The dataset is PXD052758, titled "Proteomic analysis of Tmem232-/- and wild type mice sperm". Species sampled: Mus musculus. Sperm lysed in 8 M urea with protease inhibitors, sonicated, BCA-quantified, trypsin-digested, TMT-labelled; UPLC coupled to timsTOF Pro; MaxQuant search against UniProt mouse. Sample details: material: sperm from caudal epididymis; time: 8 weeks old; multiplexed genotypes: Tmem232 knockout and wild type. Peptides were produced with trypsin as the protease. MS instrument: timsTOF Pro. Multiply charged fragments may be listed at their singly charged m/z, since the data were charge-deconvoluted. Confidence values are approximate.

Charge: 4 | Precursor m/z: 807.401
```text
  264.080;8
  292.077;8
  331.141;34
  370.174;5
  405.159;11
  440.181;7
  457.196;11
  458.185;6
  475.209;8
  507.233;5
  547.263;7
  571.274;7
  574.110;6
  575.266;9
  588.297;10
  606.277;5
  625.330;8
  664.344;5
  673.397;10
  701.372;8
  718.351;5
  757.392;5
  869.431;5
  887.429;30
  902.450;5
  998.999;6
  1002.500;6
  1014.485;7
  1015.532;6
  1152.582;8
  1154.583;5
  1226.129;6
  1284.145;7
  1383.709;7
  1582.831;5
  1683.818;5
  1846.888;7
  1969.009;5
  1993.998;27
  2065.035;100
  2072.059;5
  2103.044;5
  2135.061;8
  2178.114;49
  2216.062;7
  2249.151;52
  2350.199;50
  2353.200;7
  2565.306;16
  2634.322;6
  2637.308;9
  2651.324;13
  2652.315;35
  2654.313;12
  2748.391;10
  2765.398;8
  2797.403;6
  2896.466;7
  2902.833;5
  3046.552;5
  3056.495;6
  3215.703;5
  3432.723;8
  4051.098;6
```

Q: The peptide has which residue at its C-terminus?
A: It is lysine (K).

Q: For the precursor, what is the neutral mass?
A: 3225.575 Da, the result of (m/z minus 1.00728) times 4.

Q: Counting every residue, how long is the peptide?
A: 28 residues.

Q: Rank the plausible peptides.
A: AVC[Carbamidomethyl]MLSNTTAIAEAWARLDHKFDLMYAK
Est. probability: 99%

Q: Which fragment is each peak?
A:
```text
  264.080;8 [?]
  292.077;8 [internal C[Carbamidomethyl]M]
  331.141;34 [b3]
  370.174;5 [?]
  405.159;11 [internal C[Carbamidomethyl]ML]
  440.181;7 [?]
  457.196;11 [?]
  458.185;6 [?]
  475.209;8 [?]
  507.233;5 [?]
  547.263;7 [?]
  571.274;7 [?]
  574.110;6 [?]
  575.266;9 [b5]
  588.297;10 [?]
  606.277;5 [?]
  625.330;8 [y5]
  664.344;5 [?]
  673.397;10 [?]
  701.372;8 [?]
  718.351;5 [?]
  757.392;5 [?]
  869.431;5 [y7-H2O]
  887.429;30 [y7]
  902.450;5 [?]
  998.999;6 [?]
  1002.500;6 [?]
  1014.485;7 [?]
  1015.532;6 [y8]
  1152.582;8 [y9]
  1154.583;5 [?]
  1226.129;6 [y21^2]
  1284.145;7 [?]
  1383.709;7 [?]
  1582.831;5 [?]
  1683.818;5 [?]
  1846.888;7 [b17]
  1969.009;5 [?]
  1993.998;27 [y16]
  2065.035;100 [y17]
  2072.059;5 [?]
  2103.044;5 [?]
  2135.061;8 [?]
  2178.114;49 [y18]
  2216.062;7 [?]
  2249.151;52 [y19]
  2350.199;50 [y20]
  2353.200;7 [?]
  2565.306;16 [y22]
  2634.322;6 [y23-H2O]
  2637.308;9 [?]
  2651.324;13 [?]
  2652.315;35 [y23]
  2654.313;12 [?]
  2748.391;10 [y24-NH3]
  2765.398;8 [y24]
  2797.403;6 [?]
  2896.466;7 [y25]
  2902.833;5 [?]
  3046.552;5 [?]
  3056.495;6 [y26]
  3215.703;5 [?]
  3432.723;8 [?]
  4051.098;6 [?]
```

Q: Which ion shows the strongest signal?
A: You are looking at y17 at m/z 2065.035, which corresponds to the last 17 residues (AEAWARLDHKFDLMYAK), charge 1+.

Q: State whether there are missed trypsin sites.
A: n = 2; after R17 and K21.

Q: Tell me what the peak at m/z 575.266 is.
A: m/z 575.266 = b5; the first 5 residues (AVCML), charge 1+.